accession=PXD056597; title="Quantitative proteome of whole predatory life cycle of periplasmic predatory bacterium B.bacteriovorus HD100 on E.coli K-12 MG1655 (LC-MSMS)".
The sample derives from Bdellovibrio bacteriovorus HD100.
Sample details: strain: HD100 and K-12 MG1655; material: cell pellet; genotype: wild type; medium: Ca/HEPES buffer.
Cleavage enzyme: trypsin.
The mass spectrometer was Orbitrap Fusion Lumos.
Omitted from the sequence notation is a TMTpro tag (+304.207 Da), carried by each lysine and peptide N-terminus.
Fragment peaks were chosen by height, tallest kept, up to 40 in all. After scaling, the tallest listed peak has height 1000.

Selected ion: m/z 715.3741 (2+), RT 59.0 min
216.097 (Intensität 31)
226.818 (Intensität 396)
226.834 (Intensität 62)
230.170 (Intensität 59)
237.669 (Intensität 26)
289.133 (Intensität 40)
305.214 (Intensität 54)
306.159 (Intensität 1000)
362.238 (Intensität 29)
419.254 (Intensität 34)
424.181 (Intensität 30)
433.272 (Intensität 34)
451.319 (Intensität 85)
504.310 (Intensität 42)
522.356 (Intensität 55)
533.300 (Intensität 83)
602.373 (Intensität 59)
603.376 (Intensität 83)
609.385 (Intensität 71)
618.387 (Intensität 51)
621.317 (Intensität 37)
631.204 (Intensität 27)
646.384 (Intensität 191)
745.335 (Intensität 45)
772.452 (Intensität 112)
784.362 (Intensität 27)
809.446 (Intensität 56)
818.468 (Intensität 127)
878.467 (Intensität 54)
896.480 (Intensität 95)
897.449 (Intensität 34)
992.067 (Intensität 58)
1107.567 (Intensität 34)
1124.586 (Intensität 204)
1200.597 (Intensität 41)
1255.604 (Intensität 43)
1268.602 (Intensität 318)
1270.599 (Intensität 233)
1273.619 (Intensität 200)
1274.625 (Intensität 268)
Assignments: 306.159 [y(2) +MR]; 784.362 [y(6)]; 897.449 [y(7) +I]; 362.238 [b(1) +G]; 419.254 [b(2) +G]; 533.300 [b(3) +N]; 646.384 [b(4) +I]; 809.446 [b(5) +Y]; 896.480 [b(6) +S]; 1124.586 [b(8) +ID]; 289.133 [y(2)-NH3]; 878.467 [b(6)-H2O]; 1107.567 [b(8)-NH3]; 618.387 [a(4)]; 305.214 [intact tag]
Plausible peptides: {"GGNIYSIDMR": "99%"}
Modifications: only the fixed ones
Precursor mass error: -1.4 ppm
Explained intensity: 44%
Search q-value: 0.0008
From protein: Glutamate-ammonia-ligase adenylyltransferase (glnE, Q6MRB3)
Species: Bdellovibrio bacteriovorus
Order taken from the database: I7-D8, M9-R10
Probable co-eluting peptide: QAVTNPENTIYSAK [z=3] - 451.319 [y(1)]; 504.310 [b(2)]; 522.356 [y(2)]; 603.376 [b(3)]; 609.385 [y(3)]; 772.452 [y(4)]; 818.468 [b(5)]